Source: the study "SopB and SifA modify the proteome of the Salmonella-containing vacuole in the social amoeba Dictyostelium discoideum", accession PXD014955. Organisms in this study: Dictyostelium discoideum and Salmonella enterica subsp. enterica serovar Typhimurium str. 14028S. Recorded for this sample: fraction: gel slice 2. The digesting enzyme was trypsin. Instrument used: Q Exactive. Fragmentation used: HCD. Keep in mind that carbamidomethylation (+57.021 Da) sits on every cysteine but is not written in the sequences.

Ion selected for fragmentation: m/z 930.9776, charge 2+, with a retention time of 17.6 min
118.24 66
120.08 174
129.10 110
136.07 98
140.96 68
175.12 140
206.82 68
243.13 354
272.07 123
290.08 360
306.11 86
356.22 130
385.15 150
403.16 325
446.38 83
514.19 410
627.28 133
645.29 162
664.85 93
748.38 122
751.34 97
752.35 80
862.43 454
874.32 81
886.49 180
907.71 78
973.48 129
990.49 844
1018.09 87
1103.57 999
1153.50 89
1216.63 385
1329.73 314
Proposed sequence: ECLELLLQNNASTSLR
Chance of being right: 99%
Other possibilities: none in contention
PTMs: only the fixed ones
Chemical formula: C77H133N23O28S
Intensity explained: 78%
Bonds covered: 9 of 15
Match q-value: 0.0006
From protein: Poly [ADP-ribose] polymerase (DDB_G0289141, Q54HY5)
Protein's organism: Dictyostelium discoideum
Ions assigned: 1103.57 -> y10 | 990.49 -> y9 | 862.43 -> y8 | 514.19 -> b4-H2O | 1216.63 -> y11 | 290.08 -> b2 | 243.13 -> internal LE | 403.16 -> b3 | 1329.73 -> y12 | 645.29 -> b5 | 385.15 -> b3-H2O | 175.12 -> y1 | 627.28 -> b5-H2O | 356.22 -> internal LEL | 973.48 -> y9-NH3 | 272.07 -> b2-H2O | 748.38 -> y7